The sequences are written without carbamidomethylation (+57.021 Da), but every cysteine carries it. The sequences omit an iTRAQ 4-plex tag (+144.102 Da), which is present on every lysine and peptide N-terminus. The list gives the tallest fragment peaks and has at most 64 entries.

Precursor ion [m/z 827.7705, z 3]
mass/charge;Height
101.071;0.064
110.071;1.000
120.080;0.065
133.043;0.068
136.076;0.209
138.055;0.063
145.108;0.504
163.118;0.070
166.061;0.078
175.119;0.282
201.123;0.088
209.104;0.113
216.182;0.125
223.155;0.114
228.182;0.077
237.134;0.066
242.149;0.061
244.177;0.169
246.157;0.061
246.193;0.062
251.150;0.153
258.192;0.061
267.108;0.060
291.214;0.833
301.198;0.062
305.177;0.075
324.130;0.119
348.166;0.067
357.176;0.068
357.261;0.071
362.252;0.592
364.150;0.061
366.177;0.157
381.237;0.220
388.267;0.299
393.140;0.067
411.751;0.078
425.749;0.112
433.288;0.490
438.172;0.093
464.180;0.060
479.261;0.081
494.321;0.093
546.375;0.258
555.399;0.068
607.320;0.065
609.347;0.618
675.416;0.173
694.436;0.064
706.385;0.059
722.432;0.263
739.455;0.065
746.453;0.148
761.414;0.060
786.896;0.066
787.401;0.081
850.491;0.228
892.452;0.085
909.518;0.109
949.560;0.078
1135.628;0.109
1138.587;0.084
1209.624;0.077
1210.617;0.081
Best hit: VHLDIQVGEHANDYAEIAAK (99%)
Mods: only the fixed ones
Molecular formula: C104[13C]6H173N29[15N]2O34
Monoisotopic mass: 2480.2903 Da
Error: -0.3 ppm
Intensity explained: 80%
From protein: Transmembrane emp24 domain-containing protein 9 (Tmed9, Q99KF1)
Location: 139-158
Species: Mus musculus
Residues whose order the peaks leave open: G8-E9, N12-D13
Explained peaks:
101.07 → immonium Q
110.07 → immonium H
136.08 → immonium Y
145.11 → tag ion
209.10 → internal HA
216.18 → a1
223.16 → internal HL-CO
242.15 → internal IQ
244.18 → b1
251.15 → internal HL
267.11 → internal EH
291.21 → y1
305.18 → b4²⁺
324.13 → internal GEH
357.18 → internal DIQ
362.25 → y2
364.15 → internal YAE
366.18 → internal HLD
381.24 → b2
393.14 → internal NDY
425.75 → b6²⁺
433.29 → y3
438.17 → internal HAND
464.18 → internal ANDY
479.26 → internal HLDI
494.32 → b3
546.38 → y4
609.35 → b4
675.42 → y5
694.44 → a5
722.43 → b5
746.45 → y6
786.90 → b13²⁺
787.40 → b13²⁺ isotope
850.49 → b6
909.52 → y7
949.56 → b7
1135.63 → b9
1138.59 → y9
1209.62 → y10
1210.62 → y10 isotope

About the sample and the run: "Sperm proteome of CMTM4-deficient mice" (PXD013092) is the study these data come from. Material from Mus musculus was analysed. The sample: material: sperm; itraq mix: Cmtm4 knockout and wild type. Enzymatic digestion was performed using trypsin. MS used: Q Exactive.